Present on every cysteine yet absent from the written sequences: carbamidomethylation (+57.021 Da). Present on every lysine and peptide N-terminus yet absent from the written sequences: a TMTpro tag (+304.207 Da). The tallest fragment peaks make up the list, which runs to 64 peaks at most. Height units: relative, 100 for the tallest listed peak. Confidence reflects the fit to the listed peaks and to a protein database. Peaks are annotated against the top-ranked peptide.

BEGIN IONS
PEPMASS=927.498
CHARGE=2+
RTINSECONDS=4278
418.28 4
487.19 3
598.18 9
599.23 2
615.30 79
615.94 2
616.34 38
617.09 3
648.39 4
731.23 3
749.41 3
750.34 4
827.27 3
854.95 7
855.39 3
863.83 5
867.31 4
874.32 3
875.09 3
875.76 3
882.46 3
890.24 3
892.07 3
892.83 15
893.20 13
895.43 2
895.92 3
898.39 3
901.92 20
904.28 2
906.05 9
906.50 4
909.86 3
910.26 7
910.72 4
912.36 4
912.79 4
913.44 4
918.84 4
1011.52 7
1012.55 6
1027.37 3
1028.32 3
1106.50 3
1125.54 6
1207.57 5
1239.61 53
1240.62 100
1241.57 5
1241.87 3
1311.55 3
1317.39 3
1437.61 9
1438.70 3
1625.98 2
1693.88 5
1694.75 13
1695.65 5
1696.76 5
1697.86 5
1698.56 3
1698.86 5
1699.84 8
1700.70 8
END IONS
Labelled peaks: 418.28 (b1), 598.18 (y5-NH3), 599.23 (y5-NH3 M+1), 615.30 (y5), 648.39 (b3), 749.41 (b4), 912.36 (b5), 1011.52 (b6), 1106.50 (b7-H2O), 1239.61 (b8), 1437.61 (b10), 1438.70 (b10 M+1)
Match: LTETYVLDPTNRQ (almost certain, 99%)
Modified residues: only the fixed ones | Molecular formula: C75[13C]7H133N19[15N]2O27 | Calculated mass: 1852.9855 Da | Intensity explained: 32% | From protein: CobN component of cobalt chelatase involved in B12 biosynthesis (KY5_6081c, A0A291QHA5) | Location: 1202-1214 | Precursor neutral mass: 1852.981 Da | Peptide ends: one end was not made by the enzyme | Stretches of unproven order: T2-E3, L7-D8, P9-T10, N11-Q13

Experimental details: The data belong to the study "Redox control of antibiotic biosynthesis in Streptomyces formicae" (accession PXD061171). Taxon: Streptomyces formicae. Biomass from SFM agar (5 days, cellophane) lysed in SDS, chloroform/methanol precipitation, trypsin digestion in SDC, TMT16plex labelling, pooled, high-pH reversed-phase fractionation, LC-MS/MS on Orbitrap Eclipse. Sample conditions: material: whole-cell biomass; medium: SFM agar; time: 5 days growth. The protein sample was treated with trypsin for digestion. The measurements used Orbitrap Eclipse as the mass spectrometer and CID for fragmentation. Fragment tolerance: 0.5 m/z.